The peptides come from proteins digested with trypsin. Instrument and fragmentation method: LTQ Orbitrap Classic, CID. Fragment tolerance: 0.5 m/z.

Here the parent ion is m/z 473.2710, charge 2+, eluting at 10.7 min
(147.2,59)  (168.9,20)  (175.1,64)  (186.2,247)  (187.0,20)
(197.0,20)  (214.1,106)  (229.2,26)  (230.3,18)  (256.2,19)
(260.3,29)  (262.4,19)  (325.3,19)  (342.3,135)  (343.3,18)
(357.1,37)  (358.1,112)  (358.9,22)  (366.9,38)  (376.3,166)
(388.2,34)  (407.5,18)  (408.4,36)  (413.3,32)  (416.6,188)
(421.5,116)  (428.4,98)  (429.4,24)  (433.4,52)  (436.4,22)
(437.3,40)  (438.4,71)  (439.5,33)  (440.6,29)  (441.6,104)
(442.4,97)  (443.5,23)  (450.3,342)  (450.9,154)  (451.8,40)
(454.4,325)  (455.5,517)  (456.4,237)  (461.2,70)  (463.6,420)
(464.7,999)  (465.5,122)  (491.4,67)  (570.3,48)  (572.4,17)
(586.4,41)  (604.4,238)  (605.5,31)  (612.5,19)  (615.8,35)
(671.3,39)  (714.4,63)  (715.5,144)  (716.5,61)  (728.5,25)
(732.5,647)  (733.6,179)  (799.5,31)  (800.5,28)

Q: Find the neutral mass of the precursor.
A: It is 944.527 Da, since (m/z − 1.00728) × 2 gives that value.

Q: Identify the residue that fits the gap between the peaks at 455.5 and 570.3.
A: The gap comes to 114.8. The residue that fits is aspartate (D), residue mass 115.0.

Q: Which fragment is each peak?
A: y1 +K at 147.2 | y3 +TK at 376.3 | y4 +D at 491.4 | y5 +L at 604.4 | y6 +Q at 732.5 | y6++ at 366.9 | y7++ +V at 416.6 | b2 +NV at 214.1 | b3 +Q at 342.3 | b4 +L at 455.5 | b5 +D at 570.3 | b6 +T at 671.3 | b7 +K at 799.5 | y5-H2O at 586.4 | y6-NH3 at 715.5 | b4-H2O at 437.3 | b4-NH3 at 438.4 | a2 at 186.2 | precursor-H2O++ at 464.7 | y5 isotope at 605.5 | y6-NH3 isotope at 716.5 | y6 isotope at 733.6

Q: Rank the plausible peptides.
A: NVQLDTKK
P(correct): 99%

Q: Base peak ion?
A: Peak at m/z 464.7, assigned precursor-H2O++: the whole peptide after loss of water.

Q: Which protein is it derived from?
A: Na(+)-translocating NADH-quinone reductase subunit C (nqrC, A0A6I0QNP5), residues 40 to 47.

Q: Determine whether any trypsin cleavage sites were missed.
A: It contains 1, located after K7.

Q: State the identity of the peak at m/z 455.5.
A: The ion b4 accounts for m/z 455.5: the first 4 residues (NVQL), charge 1+.